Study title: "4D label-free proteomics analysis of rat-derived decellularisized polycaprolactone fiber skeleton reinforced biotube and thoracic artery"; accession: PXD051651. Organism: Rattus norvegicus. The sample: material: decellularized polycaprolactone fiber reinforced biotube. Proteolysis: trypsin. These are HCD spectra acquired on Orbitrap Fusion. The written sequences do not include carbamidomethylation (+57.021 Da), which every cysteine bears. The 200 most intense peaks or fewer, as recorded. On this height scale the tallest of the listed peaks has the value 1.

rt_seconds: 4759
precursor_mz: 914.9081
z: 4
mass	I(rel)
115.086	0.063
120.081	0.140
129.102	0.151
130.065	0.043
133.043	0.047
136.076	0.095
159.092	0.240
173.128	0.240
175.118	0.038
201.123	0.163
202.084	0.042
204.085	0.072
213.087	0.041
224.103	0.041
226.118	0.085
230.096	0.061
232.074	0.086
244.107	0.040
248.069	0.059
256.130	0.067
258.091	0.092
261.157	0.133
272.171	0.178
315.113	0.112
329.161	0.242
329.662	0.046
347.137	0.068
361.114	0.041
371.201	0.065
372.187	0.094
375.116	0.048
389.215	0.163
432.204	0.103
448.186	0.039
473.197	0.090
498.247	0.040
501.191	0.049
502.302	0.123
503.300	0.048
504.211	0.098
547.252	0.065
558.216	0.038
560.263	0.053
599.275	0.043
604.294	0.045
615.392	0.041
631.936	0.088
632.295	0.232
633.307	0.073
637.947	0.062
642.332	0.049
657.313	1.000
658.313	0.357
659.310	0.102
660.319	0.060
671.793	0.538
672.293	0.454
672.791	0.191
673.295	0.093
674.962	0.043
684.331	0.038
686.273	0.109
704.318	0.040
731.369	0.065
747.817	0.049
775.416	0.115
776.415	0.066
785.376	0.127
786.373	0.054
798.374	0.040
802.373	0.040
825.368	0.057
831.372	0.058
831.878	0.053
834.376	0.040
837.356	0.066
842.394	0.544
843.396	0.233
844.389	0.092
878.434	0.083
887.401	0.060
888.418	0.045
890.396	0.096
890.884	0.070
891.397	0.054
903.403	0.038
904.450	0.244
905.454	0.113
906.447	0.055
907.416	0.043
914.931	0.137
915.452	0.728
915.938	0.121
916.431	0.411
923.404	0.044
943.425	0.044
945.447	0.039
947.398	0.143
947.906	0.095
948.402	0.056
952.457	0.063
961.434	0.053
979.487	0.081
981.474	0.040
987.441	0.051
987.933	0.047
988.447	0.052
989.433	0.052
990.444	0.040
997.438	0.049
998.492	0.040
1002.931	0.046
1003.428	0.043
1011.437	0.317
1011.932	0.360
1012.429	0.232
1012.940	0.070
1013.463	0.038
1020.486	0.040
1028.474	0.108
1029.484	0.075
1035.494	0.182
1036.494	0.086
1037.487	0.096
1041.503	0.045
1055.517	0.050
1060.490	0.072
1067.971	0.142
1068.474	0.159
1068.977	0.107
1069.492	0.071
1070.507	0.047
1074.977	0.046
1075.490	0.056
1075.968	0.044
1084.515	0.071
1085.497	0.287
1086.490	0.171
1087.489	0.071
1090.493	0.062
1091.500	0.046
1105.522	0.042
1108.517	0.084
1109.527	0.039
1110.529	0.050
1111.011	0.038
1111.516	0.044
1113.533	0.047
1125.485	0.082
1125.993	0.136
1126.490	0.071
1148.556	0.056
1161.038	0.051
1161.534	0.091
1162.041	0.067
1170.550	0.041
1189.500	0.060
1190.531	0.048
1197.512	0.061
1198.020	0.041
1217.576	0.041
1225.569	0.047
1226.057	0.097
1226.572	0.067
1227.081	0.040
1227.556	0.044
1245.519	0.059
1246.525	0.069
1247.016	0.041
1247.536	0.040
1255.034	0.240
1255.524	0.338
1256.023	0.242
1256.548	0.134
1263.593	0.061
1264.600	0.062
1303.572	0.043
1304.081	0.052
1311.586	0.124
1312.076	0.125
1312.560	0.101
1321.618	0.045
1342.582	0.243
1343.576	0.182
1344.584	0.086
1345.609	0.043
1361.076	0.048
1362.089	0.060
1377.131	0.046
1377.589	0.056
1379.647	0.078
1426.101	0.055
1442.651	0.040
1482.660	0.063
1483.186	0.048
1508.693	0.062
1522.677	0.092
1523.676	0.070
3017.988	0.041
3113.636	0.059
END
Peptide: ACEPIIHNFCHDVADNQIDSGDLMECLIQNK
Reliability: 0.99
Other possibilities: none
Mods: only the fixed ones
Elemental formula: C152H238N44O53S4
Calculated monoisotopic mass: 3655.6164 Da
Explained intensity: 27%
Bond coverage: 18 of 30
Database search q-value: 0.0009
Protein: Golgi apparatus protein 1 (Glg1, Q62638)
Protein positions: 687-717
Taxon: Rattus norvegicus
Fragment matches: 261.157 y2, 389.215 y3, 502.302 y4, 615.392 y5, 775.416 y6, 904.450 y7, 1035.494 y8, 1148.556 y9, 1263.593 y10, 632.295 y10²⁺, 704.318 y12²⁺, 1522.677 y13, 232.074 b2, 361.114 b3, 684.331 b6, 747.817 b12²⁺, 890.396 b15²⁺, 947.398 b16²⁺, 631.936 b16³⁺, 1011.437 b17²⁺, 1067.971 b18²⁺, 1125.485 b19²⁺, 1197.512 b21²⁺, 1255.034 b22²⁺, 1311.586 b23²⁺, 129.102 y1-H2O, 371.201 y3-H2O, 372.187 y3-NH3, 988.447 y17-NH3²⁺, 1002.931 b17-NH3²⁺, 1246.525 b22-NH3²⁺, 375.116 internal-DSGD, 120.081 F immonium, 133.043 C(cam) immonium, 776.415 y6 M+1, 905.454 y7 M+1, 947.906 b16²⁺ M+1, 948.402 b16²⁺ M+2, 1003.428 b17-NH3²⁺ M+1, 1011.932 b17²⁺ M+1, 1012.429 b17²⁺ M+2, 1036.494 y8 M+1, 1068.474 b18²⁺ M+1, 1068.977 b18²⁺ M+2, 1125.993 b19²⁺ M+1, 1126.490 b19²⁺ M+2, 1198.020 b21²⁺ M+1, 1247.016 b22-NH3²⁺ M+1, 1264.600 y10 M+1, 1523.676 y13 M+1